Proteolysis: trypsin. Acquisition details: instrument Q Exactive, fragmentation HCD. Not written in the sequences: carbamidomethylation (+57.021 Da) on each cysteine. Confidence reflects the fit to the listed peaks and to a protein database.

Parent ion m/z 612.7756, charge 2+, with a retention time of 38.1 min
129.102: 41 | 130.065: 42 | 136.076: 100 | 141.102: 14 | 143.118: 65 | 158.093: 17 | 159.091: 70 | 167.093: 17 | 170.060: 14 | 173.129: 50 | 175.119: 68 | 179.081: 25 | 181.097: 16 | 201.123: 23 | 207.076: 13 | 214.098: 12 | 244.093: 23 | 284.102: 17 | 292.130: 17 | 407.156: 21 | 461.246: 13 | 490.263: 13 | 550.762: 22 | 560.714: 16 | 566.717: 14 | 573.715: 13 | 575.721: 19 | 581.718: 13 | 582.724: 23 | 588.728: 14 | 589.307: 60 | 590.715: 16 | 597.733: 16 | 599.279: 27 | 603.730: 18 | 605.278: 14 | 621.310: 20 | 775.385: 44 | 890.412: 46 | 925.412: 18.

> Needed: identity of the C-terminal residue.
R (arginine).

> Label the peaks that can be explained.
y1 = 175.119, y4 = 461.246, y6 = 589.307, y7 = 775.385, y8 = 890.412, b1 = 207.076, y1-NH3 = 158.093, a1 = 179.081, internal-QD = 244.093, imm Y = 136.076, imm W = 159.091

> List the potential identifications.
[+43.0058]-YQDWGATNAR (confidence 90%)

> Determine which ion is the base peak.
m/z 136.076 corresponds to imm Y, i.e. the immonium ion of tyrosine.